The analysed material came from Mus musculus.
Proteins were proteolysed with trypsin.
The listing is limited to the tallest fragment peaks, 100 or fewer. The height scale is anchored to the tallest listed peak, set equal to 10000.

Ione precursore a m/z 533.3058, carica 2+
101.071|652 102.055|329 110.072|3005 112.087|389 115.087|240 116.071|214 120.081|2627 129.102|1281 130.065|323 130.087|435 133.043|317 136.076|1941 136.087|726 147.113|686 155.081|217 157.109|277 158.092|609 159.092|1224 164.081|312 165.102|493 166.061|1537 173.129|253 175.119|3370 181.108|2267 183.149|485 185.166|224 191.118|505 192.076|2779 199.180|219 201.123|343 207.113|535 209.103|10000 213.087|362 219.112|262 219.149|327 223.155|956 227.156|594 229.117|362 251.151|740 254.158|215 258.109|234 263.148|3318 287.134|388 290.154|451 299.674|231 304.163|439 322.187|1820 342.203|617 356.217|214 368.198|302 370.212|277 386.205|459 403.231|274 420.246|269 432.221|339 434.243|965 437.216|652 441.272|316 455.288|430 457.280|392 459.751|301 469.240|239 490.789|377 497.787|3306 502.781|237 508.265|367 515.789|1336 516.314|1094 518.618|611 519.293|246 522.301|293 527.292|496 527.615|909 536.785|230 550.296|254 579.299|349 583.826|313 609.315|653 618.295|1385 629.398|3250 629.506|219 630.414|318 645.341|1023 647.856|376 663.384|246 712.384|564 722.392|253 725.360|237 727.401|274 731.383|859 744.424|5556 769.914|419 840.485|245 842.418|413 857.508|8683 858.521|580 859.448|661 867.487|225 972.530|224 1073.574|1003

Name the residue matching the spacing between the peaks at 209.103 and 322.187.
For a gap of 113.084, the match is leucine or isoleucine (L/I), with residue mass 113.084.

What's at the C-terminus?
Arginine, symbol R.

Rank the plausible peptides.
AHLDILVER, 0.99

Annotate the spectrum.
immonium E (102.055), immonium H (110.072), immonium R-NH3 (112.087), y1-H2O+ (157.109), y1-NH3+ (158.092), y1+ (175.119), a2+ (181.108), internal LD-CO (201.123), b2+ (209.103), b4++ (219.112), internal HL-CO (223.155), internal LD (229.117), internal HL (251.151), y2-NH3+ (287.134), y2+ (304.163), b3+ (322.187), internal LDI (342.203), y3-NH3+ (386.205), y3+ (403.231), b4+ (437.216), internal DILV (441.272), internal LDIL (455.288), y8++ (497.787), y4+ (516.314), a5+ (522.301), b5+ (550.296), y5+ (629.398), b6+ (663.384), y6-NH3+ (727.401), y6+ (744.424), y7-NH3+ (840.485), y7+ (857.508)
Another precursor seems to contribute: RRPDTLQLWQER (3+), giving y3+ (432.221), y4+ (618.295), y5+ (731.383), y7+ (972.530), y8+ (1073.574)